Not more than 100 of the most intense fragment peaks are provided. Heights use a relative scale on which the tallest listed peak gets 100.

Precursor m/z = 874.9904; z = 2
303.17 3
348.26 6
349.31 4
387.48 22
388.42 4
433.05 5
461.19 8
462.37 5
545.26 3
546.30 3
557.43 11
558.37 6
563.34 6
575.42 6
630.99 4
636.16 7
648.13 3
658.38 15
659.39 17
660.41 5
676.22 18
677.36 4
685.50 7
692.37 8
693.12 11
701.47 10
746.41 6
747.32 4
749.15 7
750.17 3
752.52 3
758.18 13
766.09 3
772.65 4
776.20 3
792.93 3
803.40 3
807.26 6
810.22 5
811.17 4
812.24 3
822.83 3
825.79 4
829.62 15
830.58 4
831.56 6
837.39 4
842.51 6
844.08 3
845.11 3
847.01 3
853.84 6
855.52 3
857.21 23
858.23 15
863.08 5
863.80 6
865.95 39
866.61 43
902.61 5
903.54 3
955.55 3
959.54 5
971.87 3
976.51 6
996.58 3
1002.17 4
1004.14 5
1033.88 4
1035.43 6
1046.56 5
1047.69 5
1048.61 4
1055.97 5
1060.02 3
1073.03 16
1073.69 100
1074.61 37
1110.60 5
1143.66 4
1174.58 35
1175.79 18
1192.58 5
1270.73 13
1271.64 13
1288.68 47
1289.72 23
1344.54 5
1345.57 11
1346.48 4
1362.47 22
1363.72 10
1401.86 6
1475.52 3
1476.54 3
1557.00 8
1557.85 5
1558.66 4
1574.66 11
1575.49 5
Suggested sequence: YALINTPFGSQGILVR (confidence 99%)
Modified residues: none; Formula: C81H129N21O22; Intensity explained: 59%; Stretches of unproven order: Y1-A2, G9-S10, G12-I13, L14-V15
Annotation: 1073.69 y(10); 1288.68 y(12); 865.95 prec-H2O++; 1074.61 y(10) isotope; 1174.58 y(11); 1289.72 y(12) isotope; 387.48 y(3); 1362.47 b(13); 676.22 b(6); 659.39 b(6)-NH3; 658.38 b(6)-H2O; 829.62 y(8); 758.18 y(14)++; 1270.73 y(12)-H2O; 1271.64 y(12)-H2O isotope; 557.43 y(5); 1345.57 b(13)-NH3; 1574.66 b(15); 701.47 y(13)++; 692.37 y(13)-H2O++; 461.19 b(4); 685.50 y(6); 976.51 y(9); 348.26 b(3); 575.42 b(5); 1401.86 y(13); 1192.58 b(11); 660.41 b(6)-NH3 isotope; 1046.56 b(10)-H2O; 1575.49 b(15) isotope; 1346.48 b(13)-NH3 isotope; 830.58 y(8) isotope; 677.36 b(6) isotope; 388.42 y(3) isotope

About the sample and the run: Species in the dataset: Bathymodiolus thermophilus and Bathymodiolus azoricus. Conditions of this sample: material: gill tissue. Cleaved with trypsin. MS2 resolution: low (0.5 m/z tolerance).